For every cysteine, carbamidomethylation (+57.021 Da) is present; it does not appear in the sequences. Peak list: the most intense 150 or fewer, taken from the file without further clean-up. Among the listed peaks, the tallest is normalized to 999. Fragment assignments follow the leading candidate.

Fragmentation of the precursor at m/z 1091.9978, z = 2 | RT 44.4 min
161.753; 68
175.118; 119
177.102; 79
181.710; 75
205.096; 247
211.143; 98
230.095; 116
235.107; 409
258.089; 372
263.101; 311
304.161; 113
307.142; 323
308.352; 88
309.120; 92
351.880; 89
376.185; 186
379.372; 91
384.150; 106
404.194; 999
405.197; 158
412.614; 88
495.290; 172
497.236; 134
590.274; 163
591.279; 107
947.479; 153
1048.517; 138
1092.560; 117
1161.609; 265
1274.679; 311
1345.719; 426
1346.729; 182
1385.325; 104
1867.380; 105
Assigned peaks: y3 = 404.194; a2 = 235.107; y2 = 307.142; b2 = 263.101; b3 = 376.185; y4 = 590.274; y3 M+1 = 405.197; y4 M+1 = 591.279
Assignment: DFIATSCQGLGASVWWPCK - probable, 90%
Modified residues: only the fixed ones
Chemical formula: C98H143N25O28S2
Theoretical neutral mass: 2181.9976 Da
Precursor error: -7.6 ppm
Share of listed intensity explained: 40%
Bonds covered: 5 of 18
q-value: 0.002

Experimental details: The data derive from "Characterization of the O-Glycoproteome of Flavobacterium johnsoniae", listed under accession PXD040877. Material from Flavobacterium johnsoniae UW101 was analysed. Sample details: strain: UW101; material: soluble fraction; extract: SDS-PAGE gel bands, trypsin digest. The protease used was trypsin. The experiment used Orbitrap Fusion Lumos as its mass spectrometer.